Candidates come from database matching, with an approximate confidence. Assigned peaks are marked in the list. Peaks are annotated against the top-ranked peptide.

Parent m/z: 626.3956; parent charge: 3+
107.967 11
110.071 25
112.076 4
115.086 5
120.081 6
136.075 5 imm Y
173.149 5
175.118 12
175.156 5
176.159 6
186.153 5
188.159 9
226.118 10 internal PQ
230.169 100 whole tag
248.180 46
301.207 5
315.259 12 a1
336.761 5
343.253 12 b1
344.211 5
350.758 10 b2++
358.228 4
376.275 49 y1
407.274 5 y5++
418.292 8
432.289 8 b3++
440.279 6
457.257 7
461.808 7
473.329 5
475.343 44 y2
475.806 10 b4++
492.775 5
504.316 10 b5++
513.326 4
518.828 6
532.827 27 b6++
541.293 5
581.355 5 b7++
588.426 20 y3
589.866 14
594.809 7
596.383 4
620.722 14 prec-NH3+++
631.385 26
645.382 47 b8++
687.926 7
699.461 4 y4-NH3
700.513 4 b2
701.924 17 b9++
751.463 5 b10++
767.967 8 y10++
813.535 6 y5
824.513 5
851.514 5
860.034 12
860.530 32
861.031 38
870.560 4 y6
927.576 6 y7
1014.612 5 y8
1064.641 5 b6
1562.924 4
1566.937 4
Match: [TMT6plex]-IK[TMT6plex]YSGGPQIVK[TMT6plex] - 99%
Chemical formula: C79[13C]12H152N17[15N]3O21 | Monoisotopic mass: 1876.1755 Da | Matched intensity: 55% | Cleavages seen: 10 of 10 | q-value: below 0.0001 | From protein: Serine/threonine-protein phosphatase 2A 56 kDa regulatory subunit (Ppp2r5d, Q7TNL5) | Protein positions: 65-75 | Stretches of unproven order: none

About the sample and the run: Sample source (organism): Mus musculus. The peptides come from proteins digested with trypsin. Which instrument and fragmentation? Q Exactive Plus and HCD.